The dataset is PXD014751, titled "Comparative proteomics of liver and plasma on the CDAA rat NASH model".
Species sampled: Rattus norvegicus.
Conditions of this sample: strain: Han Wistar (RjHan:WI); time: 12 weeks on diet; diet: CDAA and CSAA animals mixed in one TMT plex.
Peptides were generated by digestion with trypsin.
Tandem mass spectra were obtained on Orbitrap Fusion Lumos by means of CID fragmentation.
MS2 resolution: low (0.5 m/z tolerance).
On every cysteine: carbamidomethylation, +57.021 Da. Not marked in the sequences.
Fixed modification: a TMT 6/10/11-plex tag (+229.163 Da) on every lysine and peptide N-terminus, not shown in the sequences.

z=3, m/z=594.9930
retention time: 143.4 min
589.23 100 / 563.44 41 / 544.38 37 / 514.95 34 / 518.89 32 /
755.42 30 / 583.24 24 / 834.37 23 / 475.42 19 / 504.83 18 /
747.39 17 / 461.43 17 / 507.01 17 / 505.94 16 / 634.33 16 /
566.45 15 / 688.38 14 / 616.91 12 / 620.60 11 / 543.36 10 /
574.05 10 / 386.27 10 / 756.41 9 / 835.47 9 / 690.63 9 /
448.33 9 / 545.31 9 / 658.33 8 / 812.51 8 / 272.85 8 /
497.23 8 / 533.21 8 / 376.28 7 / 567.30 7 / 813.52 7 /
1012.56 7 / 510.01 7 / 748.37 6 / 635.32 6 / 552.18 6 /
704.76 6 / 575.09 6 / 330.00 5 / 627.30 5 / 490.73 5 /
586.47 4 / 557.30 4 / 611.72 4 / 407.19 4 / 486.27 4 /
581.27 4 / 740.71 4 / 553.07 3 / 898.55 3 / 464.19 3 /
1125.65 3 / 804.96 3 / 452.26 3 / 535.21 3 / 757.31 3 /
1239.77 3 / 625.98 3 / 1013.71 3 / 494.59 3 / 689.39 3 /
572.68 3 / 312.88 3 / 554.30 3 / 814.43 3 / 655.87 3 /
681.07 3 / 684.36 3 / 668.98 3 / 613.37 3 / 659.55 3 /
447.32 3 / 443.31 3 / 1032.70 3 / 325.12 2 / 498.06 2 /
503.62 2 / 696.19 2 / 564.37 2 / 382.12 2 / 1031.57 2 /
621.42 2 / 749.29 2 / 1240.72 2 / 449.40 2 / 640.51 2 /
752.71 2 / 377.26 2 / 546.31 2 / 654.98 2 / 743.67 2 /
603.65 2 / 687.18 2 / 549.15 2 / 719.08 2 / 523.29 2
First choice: VTLPDGHSLTFPNR
How sure: very strong
Monoisotopic mass: 1781.9627 Da
Precursor error: -3.1 ppm
Intensity explained: 52%
Protein: Galectin-2 (Lgals2, Q9Z144)
Protein positions: 95-108
Neutral mass: 1781.957 Da
Matched peaks: 386.27 = y3 | 475.42 = b7++ | 486.27 = y8++ | 514.95 = y9++ | 518.89 = b8++ | 533.21 = y4 | 543.36 = b3 | 563.44 = y10-H2O++ | 566.45 = b9-H2O++ | 589.23 = precursor-H2O+++ | 616.91 = b10-H2O++ | 620.60 = y11++ | 625.98 = b10++ | 634.33 = y5 | 635.32 = y5 M+1 | 640.51 = b4 | 690.63 = b11-H2O++ | 747.39 = y6 | 748.37 = y6 M+1 | 755.42 = b5 | 756.41 = b5 M+1 | 804.96 = b13++ | 812.51 = b6 | 834.37 = y7 | 835.47 = y7 M+1